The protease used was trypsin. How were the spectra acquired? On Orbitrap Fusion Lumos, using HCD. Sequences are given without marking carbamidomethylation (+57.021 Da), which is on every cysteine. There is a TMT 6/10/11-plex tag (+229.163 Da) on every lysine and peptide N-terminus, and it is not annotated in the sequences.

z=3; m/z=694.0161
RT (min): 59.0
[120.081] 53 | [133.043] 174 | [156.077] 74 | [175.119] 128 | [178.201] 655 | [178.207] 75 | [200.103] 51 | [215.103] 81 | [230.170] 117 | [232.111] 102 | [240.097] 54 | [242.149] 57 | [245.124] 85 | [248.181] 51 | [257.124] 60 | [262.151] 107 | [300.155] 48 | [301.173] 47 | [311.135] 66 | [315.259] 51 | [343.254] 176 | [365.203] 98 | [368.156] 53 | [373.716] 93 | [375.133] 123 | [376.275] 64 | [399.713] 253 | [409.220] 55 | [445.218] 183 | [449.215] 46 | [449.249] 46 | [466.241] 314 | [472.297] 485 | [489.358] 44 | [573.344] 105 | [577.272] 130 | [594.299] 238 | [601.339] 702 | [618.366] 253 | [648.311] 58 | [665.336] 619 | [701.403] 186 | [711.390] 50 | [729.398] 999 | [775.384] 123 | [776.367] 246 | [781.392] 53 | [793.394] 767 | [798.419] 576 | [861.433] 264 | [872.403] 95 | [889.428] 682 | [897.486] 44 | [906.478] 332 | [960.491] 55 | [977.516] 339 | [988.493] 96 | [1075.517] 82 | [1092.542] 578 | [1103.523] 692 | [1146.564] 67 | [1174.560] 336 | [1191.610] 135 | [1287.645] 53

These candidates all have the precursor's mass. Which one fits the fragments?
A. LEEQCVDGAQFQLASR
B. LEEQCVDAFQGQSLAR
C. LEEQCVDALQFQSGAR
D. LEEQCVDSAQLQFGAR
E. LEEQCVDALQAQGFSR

Answer: E (LEEQCVDALQAQGFSR). Looking at matched b and y ions, we get 12 for A, 13 for B, 16 for C, 11 for D and 20 for E.

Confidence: 99%
Ion assignments:
- imm(F), 120.08
- imm(C(cam)), 133.04
- y1, 175.12
- QA internal, 200.10
- VD internal, 215.10
- whole tag, 230.17
- LQ internal, 242.15
- y2-NH3, 245.12
- AQG internal, 257.12
- y2, 262.15
- DAL internal, 300.16
- a1, 315.26
- b1, 343.25
- CVD internal, 375.13
- y3, 409.22
- y4-NH3, 449.22
- y4, 466.24
- b2, 472.30
- a3, 573.34
- y5-NH3, 577.27
- y5, 594.30
- b3, 601.34
- y6-NH3, 648.31
- y6, 665.34
- a4, 701.40
- b4-H2O, 711.39
- b4, 729.40
- y7-H2O, 775.38
- y7-NH3, 776.37
- y7, 793.39
- a5, 861.43
- b5-NH3, 872.40
- b5, 889.43
- y8, 906.48
- y9-NH3, 960.49
- y9, 977.52
- b6, 988.49
- y10-NH3, 1075.52
- y10, 1092.54
- b7, 1103.52
- a8, 1146.56
- b8, 1174.56
- y11, 1191.61
- b9, 1287.65